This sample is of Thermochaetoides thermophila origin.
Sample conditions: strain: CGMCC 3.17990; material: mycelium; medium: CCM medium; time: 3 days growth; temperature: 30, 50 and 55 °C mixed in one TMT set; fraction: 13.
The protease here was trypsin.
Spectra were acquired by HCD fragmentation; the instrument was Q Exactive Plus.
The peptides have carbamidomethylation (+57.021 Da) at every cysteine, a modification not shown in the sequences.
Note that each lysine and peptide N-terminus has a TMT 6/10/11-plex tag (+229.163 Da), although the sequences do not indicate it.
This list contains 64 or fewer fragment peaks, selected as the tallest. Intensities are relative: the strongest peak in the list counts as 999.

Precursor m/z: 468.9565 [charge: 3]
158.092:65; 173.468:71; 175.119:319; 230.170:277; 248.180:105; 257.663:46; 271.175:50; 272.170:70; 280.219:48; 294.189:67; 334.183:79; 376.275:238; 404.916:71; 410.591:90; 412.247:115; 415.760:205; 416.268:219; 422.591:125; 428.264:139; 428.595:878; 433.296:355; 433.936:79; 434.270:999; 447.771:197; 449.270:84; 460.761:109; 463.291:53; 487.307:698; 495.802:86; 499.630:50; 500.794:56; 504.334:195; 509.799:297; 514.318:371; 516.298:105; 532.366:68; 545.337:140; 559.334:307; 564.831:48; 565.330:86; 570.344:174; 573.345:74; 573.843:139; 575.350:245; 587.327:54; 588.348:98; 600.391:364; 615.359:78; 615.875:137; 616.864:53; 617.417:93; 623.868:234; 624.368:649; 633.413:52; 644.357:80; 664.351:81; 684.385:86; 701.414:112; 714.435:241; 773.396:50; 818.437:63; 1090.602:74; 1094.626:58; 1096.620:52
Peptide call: KQDSTVLR, probability 98%
Modified residues: only the fixed ones; Elemental formula: C55[13C]8H111N15[15N]2O18; Calculated mass: 1403.8502 Da; Error: -1.8 ppm; Matched intensity: 18%; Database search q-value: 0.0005; Protein: CDP-diacylglycerol--glycerol-3-phosphate 3-phosphatidyltransferase (CTHT_0027700, G0S776); Location: 363-370; Order not shown by the fragments: Q2-D3, S4-T5
Fragment annotation:
y(1)	175.119
b(6)++	559.334
b(5)++	509.799
tag ion	230.170
y(5)	575.350
b(3)++	415.760
b(7)++	615.875
y(1)-NH3	158.092
y(7)	818.437
b(5)-H2O++	500.794
y(2)-NH3	271.175